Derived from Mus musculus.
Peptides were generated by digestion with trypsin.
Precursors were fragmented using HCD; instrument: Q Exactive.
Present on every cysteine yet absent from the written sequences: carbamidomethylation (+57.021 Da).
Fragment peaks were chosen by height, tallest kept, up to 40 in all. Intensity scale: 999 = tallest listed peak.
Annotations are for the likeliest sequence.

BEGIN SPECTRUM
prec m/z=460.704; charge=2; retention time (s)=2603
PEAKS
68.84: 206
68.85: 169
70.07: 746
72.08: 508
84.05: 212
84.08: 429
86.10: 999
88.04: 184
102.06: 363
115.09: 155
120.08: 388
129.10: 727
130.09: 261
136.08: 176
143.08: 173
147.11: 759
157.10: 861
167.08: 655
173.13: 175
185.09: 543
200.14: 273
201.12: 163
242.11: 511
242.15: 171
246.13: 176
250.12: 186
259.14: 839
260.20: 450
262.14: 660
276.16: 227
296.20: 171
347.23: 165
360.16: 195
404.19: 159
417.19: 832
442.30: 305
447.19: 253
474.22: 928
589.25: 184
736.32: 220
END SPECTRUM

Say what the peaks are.
70.07: imm. P, 84.08: imm. K-NH3, 88.04: imm. D, 120.08: imm. F, 129.10: y(1)-H2O+, 130.09: y(1)-NH3+, 147.11: y(1)+, 157.10: a(2)+, 167.08: b(2)-H2O+, 185.09: b(2)+, 262.14: y(2)+, 360.16: internal PFD, 417.19: y(7)++, 447.19: b(4)+, 474.22: y(4)+, 589.25: y(5)+, 736.32: y(6)+

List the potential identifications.
SPFDPDN[+0.9840]K (almost certain)

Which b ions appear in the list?
b2 and b4.